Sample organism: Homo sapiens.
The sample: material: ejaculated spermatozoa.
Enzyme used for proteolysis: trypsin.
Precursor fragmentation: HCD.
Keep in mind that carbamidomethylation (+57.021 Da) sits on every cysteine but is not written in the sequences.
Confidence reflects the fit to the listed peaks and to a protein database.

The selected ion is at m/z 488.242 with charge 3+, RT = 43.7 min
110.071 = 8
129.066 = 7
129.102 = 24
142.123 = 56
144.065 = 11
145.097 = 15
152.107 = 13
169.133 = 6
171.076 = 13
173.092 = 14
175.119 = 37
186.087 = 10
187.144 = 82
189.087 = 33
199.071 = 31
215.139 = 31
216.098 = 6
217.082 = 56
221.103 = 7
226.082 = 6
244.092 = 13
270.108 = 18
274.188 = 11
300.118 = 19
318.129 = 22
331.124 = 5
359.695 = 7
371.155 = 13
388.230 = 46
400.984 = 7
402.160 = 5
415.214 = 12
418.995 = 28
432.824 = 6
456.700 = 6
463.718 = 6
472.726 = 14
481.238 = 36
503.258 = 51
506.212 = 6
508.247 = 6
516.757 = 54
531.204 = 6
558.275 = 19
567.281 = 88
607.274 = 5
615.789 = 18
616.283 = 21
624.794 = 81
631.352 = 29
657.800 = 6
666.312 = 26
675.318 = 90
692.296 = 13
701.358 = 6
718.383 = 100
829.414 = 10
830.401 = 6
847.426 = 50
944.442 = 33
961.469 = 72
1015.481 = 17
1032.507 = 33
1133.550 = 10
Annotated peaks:
m/z 718.383: y6
m/z 675.318: y12++
m/z 567.281: y10++
m/z 187.144: a2
m/z 624.794: y11++
m/z 961.469: y8
m/z 217.082: int TD
m/z 516.757: y9++
m/z 503.258: y4
m/z 847.426: y7
m/z 388.230: y3
m/z 175.119: y1
m/z 481.238: y8++
m/z 1032.507: y9
m/z 944.442: y8-NH3
m/z 189.087: int TD-CO
m/z 215.139: b2
m/z 199.071: int TD-H2O
m/z 631.352: y5
m/z 666.312: y12-H2O++
m/z 318.129: int TDT
m/z 300.118: int TDT-H2O
m/z 558.275: y10-H2O++
m/z 615.789: y11-H2O++
m/z 1015.481: y9-NH3
m/z 145.097: int TA-CO
m/z 472.726: y8-NH3++
m/z 173.092: int TA
m/z 244.092: int NE
m/z 415.214: y7-H2O++
m/z 274.188: y2
m/z 829.414: y7-H2O
m/z 186.087: int AN
m/z 1133.550: y10
m/z 359.695: y6++
m/z 508.247: y9-NH3++
m/z 701.358: y6-NH3
m/z 830.401: y7-NH3
m/z 226.082: int NE-H2O
m/z 216.098: int NE-CO
m/z 402.160: int DTAN
m/z 331.124: int NES
Suggested sequence: ITDTANESKDNVR
Certainty: confident
Close rivals: nothing close
Molecular formula: C58H99N19O25
Share of listed intensity explained: 82%
Backbone bonds with an ion: 12 of 12
Protein: Dynein axonemal heavy chain 8 (DNAH8, Q96JB1)
Protein's organism: Homo sapiens
Neutral mass: 1461.704 Da
Order not fixed by the main ion series: none